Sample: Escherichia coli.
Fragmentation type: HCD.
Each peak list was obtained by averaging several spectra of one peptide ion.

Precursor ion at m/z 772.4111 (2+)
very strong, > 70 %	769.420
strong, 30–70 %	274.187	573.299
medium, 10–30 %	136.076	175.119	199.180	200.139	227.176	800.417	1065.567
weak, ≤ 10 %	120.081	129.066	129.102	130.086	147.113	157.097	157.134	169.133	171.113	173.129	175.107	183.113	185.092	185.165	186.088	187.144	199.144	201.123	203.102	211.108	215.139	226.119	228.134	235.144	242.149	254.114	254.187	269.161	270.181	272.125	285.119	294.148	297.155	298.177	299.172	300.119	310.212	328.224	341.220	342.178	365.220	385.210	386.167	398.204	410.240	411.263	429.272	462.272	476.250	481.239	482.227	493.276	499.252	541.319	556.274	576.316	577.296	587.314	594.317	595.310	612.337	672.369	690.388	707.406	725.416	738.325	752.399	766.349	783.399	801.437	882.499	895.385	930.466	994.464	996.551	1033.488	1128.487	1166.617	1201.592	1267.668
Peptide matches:
1. LLTTC(+15.99)NIPVPSDVR 0.99
Bond coverage: 11 of 13
Protein match: Phosphoglycerate kinase (pgk, P0A799)
Protein positions: 245-258
Species: Escherichia coli
Identified fragments:
175.119  y1+
274.187  y2+
476.250  y4+
573.299  y5+
672.369  y6+
769.420  y7+
385.210  y7++
882.499  y8+
996.551  y9+
227.176  b2+
328.224  b3+
429.272  b4+
556.274  y5-NH3+
752.399  y7-NH3+
310.212  b3-H2O+
411.263  b4-H2O+
199.180  a2+
157.097  internal PS-CO
175.107  internal TT-CO
185.092  internal PS
187.144  internal LT-CO
200.139  internal NI-CO
203.102  internal TT
215.139  internal LT
228.134  internal NI
300.119  internal PSD
595.310  internal PVPSDV